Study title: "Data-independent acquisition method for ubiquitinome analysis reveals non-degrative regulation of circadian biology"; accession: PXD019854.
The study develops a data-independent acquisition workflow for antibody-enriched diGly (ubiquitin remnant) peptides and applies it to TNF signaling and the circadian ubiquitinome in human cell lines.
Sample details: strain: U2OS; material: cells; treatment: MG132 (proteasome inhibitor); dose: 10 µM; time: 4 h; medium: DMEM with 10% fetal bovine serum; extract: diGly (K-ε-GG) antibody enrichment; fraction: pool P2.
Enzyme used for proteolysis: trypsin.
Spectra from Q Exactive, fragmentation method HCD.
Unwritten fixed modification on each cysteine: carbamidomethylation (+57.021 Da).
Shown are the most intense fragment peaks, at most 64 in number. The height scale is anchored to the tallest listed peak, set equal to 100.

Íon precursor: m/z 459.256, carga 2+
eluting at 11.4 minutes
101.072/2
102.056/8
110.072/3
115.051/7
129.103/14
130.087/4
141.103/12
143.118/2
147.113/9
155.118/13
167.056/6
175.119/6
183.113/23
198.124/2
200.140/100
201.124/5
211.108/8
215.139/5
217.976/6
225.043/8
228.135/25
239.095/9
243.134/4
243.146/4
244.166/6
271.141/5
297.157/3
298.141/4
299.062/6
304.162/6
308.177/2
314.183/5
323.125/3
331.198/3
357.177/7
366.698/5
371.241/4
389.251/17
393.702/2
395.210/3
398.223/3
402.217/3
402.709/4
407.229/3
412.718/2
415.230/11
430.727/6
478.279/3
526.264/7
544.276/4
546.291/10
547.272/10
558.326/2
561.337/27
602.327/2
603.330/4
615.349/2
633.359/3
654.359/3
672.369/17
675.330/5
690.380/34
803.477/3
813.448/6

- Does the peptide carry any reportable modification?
  Yes. On the peptide: a diglycine remnant of ubiquitin on K6.

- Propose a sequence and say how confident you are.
    NLETAK[GG]K (prob. 0.99)

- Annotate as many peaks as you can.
  Imm-E	102.056
y1-H2O+	129.103
y1-NH3+	130.087
y1+	147.113
a2+	200.140
b2-NH3+	211.108
internal-LE-CO	215.139
b2+	228.135
internal-LE	243.134
internal-AK[GG]	314.183
b3+	357.177
y2-H2O+	371.241
y2+	389.251
internal-TAK[GG]	415.230
internal-ETAK[GG]	544.276
y4+	561.337
y5-H2O+	672.369
y5+	690.380

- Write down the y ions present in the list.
  y1, y2, y4 and y5.

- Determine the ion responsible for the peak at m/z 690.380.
  The m/z 690.380 peak is y5+, meaning the last 5 residues (ETAKK), charge 1+.